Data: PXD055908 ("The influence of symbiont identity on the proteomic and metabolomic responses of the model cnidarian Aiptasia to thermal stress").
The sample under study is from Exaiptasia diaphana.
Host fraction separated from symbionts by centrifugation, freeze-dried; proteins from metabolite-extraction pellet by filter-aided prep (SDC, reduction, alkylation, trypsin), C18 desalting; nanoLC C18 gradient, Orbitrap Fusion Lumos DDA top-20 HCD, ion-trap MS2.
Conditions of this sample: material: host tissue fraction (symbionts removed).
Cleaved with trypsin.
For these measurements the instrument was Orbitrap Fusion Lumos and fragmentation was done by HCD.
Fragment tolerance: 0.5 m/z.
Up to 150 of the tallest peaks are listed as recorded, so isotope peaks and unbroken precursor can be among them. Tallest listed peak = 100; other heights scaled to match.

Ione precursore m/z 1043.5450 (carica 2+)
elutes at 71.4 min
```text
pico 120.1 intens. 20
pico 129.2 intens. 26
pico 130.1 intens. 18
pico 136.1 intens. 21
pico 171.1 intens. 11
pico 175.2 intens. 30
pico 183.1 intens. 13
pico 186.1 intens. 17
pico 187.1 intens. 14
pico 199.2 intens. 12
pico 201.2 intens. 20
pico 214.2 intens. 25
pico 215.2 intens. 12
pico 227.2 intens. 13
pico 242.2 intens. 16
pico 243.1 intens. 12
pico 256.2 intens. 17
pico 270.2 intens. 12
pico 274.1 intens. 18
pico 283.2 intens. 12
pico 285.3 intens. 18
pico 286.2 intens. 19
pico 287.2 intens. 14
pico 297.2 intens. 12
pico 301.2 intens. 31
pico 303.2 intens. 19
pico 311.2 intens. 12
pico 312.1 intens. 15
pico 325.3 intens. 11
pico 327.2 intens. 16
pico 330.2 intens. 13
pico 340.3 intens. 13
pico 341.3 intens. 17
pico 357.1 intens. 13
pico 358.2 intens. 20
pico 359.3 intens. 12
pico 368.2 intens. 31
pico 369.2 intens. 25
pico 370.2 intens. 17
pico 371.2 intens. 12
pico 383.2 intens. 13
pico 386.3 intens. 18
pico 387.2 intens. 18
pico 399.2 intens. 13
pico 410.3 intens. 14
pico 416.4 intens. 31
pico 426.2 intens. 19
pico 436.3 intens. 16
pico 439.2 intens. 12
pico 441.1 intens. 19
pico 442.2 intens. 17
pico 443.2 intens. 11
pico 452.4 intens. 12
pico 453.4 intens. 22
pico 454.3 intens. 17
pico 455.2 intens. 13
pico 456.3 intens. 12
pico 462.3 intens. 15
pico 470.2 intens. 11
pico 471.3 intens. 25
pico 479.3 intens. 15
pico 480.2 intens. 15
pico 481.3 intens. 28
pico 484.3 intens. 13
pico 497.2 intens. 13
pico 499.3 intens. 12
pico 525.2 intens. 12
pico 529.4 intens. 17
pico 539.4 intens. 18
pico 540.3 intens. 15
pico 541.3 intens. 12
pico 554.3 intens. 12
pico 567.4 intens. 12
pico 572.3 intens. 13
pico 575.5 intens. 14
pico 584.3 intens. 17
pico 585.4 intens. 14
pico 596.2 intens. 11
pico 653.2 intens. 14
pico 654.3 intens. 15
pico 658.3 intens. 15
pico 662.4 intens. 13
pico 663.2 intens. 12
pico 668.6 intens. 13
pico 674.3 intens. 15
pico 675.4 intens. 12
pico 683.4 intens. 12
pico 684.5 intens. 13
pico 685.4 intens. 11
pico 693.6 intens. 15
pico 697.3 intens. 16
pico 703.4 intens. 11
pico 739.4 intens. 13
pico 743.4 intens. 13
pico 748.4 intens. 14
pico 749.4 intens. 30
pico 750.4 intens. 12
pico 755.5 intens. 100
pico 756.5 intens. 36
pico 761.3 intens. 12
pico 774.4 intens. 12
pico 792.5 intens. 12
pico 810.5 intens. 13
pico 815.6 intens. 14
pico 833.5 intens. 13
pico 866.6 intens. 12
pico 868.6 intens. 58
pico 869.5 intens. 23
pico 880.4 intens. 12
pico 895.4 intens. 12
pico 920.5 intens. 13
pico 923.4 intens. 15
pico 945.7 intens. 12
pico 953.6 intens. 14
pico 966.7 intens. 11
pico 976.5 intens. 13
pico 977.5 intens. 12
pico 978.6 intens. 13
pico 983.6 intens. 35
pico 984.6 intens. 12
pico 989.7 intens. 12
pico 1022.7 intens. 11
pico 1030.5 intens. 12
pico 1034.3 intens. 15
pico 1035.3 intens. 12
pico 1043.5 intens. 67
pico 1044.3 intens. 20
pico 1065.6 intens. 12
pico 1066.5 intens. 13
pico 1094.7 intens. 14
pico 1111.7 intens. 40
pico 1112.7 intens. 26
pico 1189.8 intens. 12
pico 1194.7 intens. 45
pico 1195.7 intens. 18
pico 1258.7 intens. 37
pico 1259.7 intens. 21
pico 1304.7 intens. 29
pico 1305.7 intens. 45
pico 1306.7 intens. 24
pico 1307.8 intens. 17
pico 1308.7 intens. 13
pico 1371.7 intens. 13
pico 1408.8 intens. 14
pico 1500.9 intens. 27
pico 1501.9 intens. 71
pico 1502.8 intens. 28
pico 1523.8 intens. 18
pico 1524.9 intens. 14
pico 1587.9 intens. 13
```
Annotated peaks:
175.2: y(1) +R
303.2: y(2) +Q
416.4: y(3) +L
529.4: y(4) +L
755.5: y(6) +PE
868.6: y(7) +L
983.6: y(8) +D
1111.7: y(9) +Q
1258.7: y(10) +M[Oxidation]
1371.7: y(11) +L
1587.9: y(13) +DT
214.2: b(3) +GGV
285.3: b(4) +A
386.3: b(5) +T
499.3: b(6) +I
286.2: y(2)-NH3
368.2: b(5)-H2O
481.3: b(6)-H2O
186.1: a(3)
358.2: a(5)
756.5: y(6) isotope
869.5: y(7) isotope
984.6: y(8) isotope
1112.7: y(9) isotope
1259.7: y(10) isotope
Proposed sequence: GGVATIDTLM[Oxidation]QDLPELLQR
Estimated probability: 0.99
PTMs: oxidation on M10
Chemical formula: C89H152N24O31S
Calculated monoisotopic mass: 2085.0776 Da
Mass error: -1.0 ppm
Explained intensity: 26%
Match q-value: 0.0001
Protein: BRO1 domain-containing protein (A0A913YFW3)
Protein's organism: Exaiptasia diaphana
Measured neutral mass: 2085.075 Da
Order not fixed by the main ion series: G1-V3, D7-T8, P14-E15